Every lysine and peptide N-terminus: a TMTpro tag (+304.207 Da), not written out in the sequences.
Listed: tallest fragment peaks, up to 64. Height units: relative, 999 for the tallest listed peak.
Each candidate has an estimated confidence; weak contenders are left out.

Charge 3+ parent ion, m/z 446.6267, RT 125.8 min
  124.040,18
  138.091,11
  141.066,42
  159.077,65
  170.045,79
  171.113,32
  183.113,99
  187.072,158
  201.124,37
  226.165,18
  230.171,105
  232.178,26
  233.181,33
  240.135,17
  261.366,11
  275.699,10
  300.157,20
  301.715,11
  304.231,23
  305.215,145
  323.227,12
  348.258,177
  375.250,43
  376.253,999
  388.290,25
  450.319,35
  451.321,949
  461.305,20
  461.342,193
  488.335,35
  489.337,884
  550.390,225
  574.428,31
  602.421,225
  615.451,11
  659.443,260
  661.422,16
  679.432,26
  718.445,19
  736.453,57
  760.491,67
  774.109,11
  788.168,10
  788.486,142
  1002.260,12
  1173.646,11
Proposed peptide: AILGEVK - 0.99
Chemical formula: C49[13C]14H110N10[15N]4O16 | Error: +0.6 ppm | Matched intensity: 86% | Bonds covered: 6 of 6 | From protein: Elongation factor 1-gamma (Eef1g, Q9D8N0) | Protein positions: 202-208 | Organism: Mus musculus | Measured neutral mass: 1336.858 Da | Order not shown by the fragments: none
Peak assignments:
| m/z | ion |
|---|---|
| 159.077 | internal GE-CO |
| 171.113 | internal LG |
| 187.072 | internal GE |
| 226.165 | y1^2 |
| 275.699 | y2^2 |
| 300.157 | internal LGE |
| 305.215 | whole tag |
| 348.258 | a1 |
| 376.253 | b1 |
| 451.321 | y1 |
| 461.342 | a2 |
| 489.337 | b2 |
| 550.390 | y2 |
| 574.428 | a3 |
| 602.421 | b3 |
| 659.443 | b4 |
| 661.422 | y3-H2O |
| 679.432 | y3 |
| 718.445 | y4-H2O |
| 736.453 | y4 |
| 760.491 | a5 |
| 788.486 | b5 |

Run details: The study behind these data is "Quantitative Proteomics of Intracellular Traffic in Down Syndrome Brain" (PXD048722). Sample from Mus musculus. Proteins were proteolysed with trypsin. The mass spectrometer was Orbitrap Fusion.